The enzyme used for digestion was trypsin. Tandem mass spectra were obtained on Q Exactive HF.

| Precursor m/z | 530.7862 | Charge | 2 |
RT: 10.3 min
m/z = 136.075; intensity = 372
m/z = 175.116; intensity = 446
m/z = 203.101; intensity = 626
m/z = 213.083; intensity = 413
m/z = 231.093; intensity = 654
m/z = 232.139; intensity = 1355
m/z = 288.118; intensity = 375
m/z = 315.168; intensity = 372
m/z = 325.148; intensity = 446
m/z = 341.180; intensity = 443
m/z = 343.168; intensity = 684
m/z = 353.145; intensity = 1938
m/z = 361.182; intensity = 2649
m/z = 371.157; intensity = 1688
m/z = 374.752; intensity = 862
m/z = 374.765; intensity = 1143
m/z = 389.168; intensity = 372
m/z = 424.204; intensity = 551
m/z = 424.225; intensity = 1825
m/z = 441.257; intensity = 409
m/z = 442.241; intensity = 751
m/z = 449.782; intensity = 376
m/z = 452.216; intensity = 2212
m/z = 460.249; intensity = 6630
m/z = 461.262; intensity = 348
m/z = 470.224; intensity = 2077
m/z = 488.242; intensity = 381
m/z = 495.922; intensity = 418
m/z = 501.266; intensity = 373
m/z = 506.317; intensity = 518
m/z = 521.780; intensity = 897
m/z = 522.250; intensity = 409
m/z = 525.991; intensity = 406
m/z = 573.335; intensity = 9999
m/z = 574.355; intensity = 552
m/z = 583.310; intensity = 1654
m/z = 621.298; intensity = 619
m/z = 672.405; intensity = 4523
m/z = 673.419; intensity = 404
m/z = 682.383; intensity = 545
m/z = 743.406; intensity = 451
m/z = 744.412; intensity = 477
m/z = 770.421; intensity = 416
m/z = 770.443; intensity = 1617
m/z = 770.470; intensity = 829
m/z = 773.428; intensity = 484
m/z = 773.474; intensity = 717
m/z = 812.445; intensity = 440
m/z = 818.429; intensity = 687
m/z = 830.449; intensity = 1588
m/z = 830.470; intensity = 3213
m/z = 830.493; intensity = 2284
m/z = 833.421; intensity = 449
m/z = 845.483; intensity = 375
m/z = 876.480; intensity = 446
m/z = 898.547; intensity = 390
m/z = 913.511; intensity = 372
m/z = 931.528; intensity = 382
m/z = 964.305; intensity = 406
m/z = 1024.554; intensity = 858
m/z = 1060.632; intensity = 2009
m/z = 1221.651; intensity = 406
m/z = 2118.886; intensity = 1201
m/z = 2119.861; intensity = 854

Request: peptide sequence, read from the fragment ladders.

The precursor at m/z 530.7862 with charge 2+ has a neutral mass of 1059.558 Da.

y series (read from the C-terminus; start 19.018, water plus a proton):
y1 175.116: +156.098 = R
y2 232.139: +57.023 = G
y3 361.182: +129.043 = E
y4 460.249: +99.067 = V
y5 573.335: +113.086 = L/I
y6 672.405: +99.070 = V
y8 830.470: +158.065 = tentatively A + S, or G + T, order unknown
y9 931.528: +101.058 = T
From the last y ion up to MH+: 129.04 = E

With a proton (1.007) as the starting point, the b ladder from the N-terminus reads:
b 288.118: +287.111 = tentatively T + W, order unknown
b 389.168: +101.050 = T
b 488.242: +99.074 = V

The complement of y 830.470 lies 57.02 from b 288.118: G

Result: ETGTVLVEGR, 1059.556 Da (calculated). The ladders do not distinguish L from I.

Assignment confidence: secure, 99%
Marked peaks:
175.116  y1
232.139  y2
361.182  y3
460.249  y4
573.335  y5
672.405  y6
830.470  y8
931.528  y9
288.118  b3
389.168  b4
488.242  b5
343.168  y3-H2O
442.241  y4-H2O
913.511  y9-H2O
371.157  b4-H2O
470.224  b5-H2O
583.310  b6-H2O
682.383  b7-H2O
203.101  a2
521.780  parent-H2O++